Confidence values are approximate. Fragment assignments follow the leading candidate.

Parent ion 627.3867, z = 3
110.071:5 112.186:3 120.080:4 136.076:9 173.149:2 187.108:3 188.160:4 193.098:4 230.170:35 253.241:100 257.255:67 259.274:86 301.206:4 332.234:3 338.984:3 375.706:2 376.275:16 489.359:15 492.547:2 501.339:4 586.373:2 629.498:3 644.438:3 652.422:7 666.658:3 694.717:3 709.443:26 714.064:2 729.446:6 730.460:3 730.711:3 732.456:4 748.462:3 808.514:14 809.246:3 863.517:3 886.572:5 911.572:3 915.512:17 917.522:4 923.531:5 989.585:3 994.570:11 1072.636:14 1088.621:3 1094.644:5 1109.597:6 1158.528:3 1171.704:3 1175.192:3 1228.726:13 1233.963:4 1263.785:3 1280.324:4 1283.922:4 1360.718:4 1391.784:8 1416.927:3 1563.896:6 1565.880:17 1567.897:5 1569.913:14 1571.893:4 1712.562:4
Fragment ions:
  376.275 y1
  489.359 y2
  652.422 y3
  709.443 y4
  808.514 y5
  923.531 y6
  994.570 y7
  1109.597 y8
  301.206 b1
  886.572 b4
  1072.636 b6
  1171.704 b7
  1228.726 b8
  1391.784 b9
  586.373 int(K[TMT6plex]LD)
  136.076 Y immonium
  230.170 intact tag
Possible sequences: {"[TMT6plex]-AK[TMT6plex]LDADVGYLK[TMT6plex]": "99%"}
Monoisotopic mass: 1879.1387 Da; Matched intensity: 30%; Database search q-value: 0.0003; Protein match: Link domain-containing protein (MGAL_10B058414, A0A8B6BRW7); Position in protein: 414-424; Taxon: Mytilus galloprovincialis; Order not shown by the fragments: K2-L3

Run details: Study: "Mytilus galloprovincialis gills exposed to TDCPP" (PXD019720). Species: Mytilus galloprovincialis. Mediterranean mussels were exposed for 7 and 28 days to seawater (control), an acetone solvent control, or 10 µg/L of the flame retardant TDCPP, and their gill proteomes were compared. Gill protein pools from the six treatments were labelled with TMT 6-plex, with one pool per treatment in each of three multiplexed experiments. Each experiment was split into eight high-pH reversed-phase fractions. Sample conditions: run type: fraction series; material: gills; mixed conditions: control, solvent control (acetone) and TDCPP 10 µg/L at 7 and 28 days; extract: high pH reversed-phase peptide fraction; fraction: fraction 5. The protease here was trypsin. The measurements were made on LTQ Orbitrap Elite.